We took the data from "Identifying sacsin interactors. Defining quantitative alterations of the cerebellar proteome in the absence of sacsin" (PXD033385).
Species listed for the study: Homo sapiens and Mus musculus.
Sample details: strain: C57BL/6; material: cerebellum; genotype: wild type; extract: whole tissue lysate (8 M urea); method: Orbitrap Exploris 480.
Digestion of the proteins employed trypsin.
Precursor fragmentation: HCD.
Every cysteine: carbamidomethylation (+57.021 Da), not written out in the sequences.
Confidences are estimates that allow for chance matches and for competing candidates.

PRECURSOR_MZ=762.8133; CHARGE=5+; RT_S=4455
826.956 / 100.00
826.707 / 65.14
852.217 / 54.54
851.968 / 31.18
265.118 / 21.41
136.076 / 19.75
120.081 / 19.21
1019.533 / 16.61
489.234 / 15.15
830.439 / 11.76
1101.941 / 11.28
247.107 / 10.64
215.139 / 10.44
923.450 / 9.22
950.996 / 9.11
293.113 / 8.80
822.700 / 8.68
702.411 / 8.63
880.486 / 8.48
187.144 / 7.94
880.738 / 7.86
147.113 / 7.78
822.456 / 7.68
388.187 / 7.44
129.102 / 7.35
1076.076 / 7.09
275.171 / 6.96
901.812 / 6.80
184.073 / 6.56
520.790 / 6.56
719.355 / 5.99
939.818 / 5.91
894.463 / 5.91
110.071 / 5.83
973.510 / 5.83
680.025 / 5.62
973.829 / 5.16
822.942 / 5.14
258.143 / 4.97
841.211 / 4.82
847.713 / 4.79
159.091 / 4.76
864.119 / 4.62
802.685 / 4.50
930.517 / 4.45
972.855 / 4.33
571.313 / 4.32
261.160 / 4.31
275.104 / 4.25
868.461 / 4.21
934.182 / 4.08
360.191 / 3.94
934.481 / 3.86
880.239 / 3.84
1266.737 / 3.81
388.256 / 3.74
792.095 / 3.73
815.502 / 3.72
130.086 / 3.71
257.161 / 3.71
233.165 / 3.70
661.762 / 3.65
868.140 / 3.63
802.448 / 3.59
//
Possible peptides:
* EYITPFIRPVMQALLHIIRETENDDLTNVIQK, good
Modified residues: none; Formula: C171H277N45O51S; Monoisotopic mass: 3809.0186 Da; Mass error: +3.0 ppm; Share of listed intensity explained: 33%; Bonds covered: 12 of 31; Order not fixed by the main ion series: E1-Y2, I3-T4, P5-L14, I18-D24, T27-V29
Peak identities:
m/z 147.11: y(1)
m/z 275.17: y(2)
m/z 388.26: y(3)
m/z 702.41: y(6)
m/z 815.50: y(7)
m/z 930.52: y(8)
m/z 894.46: y(15)²⁺
m/z 951.00: y(16)²⁺
m/z 1019.53: y(17)²⁺
m/z 680.03: y(17)³⁺
m/z 1076.08: y(18)²⁺
m/z 1101.94: y(28)³⁺
m/z 293.11: b(2)
m/z 830.44: b(14)²⁺
m/z 129.10: y(1)-H2O
m/z 130.09: y(1)-NH3
m/z 257.16: y(2)-H2O
m/z 258.14: y(2)-NH3
m/z 275.10: b(2)-H2O
m/z 388.19: b(3)-H2O
m/z 489.23: b(4)-H2O
m/z 265.12: a(2)
m/z 110.07: immonium H
m/z 120.08: immonium F
m/z 136.08: immonium Y